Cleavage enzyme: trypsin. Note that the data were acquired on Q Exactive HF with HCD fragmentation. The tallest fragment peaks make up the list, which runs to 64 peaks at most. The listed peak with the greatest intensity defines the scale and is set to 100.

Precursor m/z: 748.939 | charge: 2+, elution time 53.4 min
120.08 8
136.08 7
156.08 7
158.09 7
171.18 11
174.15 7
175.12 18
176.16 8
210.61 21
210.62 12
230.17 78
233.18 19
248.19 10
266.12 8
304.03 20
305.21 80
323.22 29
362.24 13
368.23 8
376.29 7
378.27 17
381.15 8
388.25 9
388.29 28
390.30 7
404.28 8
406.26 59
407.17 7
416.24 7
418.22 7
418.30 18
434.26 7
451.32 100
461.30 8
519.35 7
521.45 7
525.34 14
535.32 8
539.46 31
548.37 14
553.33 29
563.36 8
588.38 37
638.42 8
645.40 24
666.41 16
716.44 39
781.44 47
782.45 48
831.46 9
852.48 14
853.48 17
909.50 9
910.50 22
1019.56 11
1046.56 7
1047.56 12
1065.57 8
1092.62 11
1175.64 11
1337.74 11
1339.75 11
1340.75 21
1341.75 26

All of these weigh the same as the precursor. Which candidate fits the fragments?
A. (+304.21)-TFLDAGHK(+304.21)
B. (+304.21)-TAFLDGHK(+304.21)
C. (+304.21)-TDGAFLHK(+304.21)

Answer: A, (+304.21)-TFLDAGHK(+304.21).

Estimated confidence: confident
Annotation: y1 (451.32), y2 (588.38), y3 (645.40), y4 (716.44), y5 (831.46), y5^2+ (416.24), b1 (406.26), b2 (553.33), b3 (666.41), b4 (781.44), b5 (852.48), b6 (909.50), b7 (1046.56), b2-18 (535.32), a1 (378.27), a2 (525.34), a3 (638.42), internal-AGH (266.12), internal-DAGH (381.15), F immonium (120.08), whole tag (305.21), b4 iso1 (782.45)